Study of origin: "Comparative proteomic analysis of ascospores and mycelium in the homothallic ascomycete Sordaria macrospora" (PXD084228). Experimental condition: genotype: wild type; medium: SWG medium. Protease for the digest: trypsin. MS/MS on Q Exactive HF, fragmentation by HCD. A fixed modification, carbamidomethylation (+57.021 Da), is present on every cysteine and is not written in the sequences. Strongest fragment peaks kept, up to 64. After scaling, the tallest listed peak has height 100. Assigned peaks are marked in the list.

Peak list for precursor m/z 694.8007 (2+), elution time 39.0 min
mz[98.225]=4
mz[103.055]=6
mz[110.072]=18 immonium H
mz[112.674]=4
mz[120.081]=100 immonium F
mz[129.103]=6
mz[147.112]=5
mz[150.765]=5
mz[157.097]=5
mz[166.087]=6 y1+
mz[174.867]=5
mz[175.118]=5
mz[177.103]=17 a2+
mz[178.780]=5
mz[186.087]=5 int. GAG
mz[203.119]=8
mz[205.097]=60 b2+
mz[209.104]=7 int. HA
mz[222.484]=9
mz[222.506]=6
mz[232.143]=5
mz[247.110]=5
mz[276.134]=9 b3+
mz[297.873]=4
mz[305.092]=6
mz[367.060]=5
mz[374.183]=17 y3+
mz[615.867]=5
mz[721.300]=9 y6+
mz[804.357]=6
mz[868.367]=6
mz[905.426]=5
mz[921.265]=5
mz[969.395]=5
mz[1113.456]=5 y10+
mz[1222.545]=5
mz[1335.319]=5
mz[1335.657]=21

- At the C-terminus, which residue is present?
  That is phenylalanine (F).

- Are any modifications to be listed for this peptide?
  Yes, it is modified: oxidation on M10.

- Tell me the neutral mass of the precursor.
  The expression (m/z − 1.00728) × 2 evaluates to 1387.587 Da.

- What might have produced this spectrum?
  FGAGSTFAEM[+15.9949]HAF - 0.99